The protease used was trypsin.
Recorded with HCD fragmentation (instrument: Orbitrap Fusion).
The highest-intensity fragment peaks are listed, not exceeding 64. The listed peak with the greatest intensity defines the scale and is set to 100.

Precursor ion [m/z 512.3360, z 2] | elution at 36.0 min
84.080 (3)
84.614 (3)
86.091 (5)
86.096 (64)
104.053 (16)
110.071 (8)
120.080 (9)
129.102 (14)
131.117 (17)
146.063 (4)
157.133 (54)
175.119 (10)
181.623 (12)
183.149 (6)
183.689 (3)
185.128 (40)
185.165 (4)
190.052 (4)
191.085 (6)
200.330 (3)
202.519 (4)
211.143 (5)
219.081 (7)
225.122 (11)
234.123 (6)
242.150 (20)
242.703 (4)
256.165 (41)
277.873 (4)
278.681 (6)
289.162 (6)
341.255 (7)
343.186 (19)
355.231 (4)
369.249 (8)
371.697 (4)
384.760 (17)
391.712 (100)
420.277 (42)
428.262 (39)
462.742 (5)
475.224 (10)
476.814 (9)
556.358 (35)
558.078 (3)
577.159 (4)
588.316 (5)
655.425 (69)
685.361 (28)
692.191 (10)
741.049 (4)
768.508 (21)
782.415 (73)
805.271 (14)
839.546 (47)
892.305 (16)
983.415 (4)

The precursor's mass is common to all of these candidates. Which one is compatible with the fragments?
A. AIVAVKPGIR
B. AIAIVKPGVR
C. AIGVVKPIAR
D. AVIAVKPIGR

It is B, AIAIVKPGVR. The b and y ions that match come to 6 for A, 13 for B, 6 for C and 3 for D.

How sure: 99%
Fragment assignments: y6 655.425, immonium L/I 86.096, a2 157.133, y8 839.546, y8++ 420.277, b3 256.165, b2 185.128, y4 428.262, y5 556.358, y7 768.508, y7++ 384.760, y1 175.119, y9++ 476.814, b4 369.249, a4 341.255, y5++ 278.681, immonium K-NH3 84.080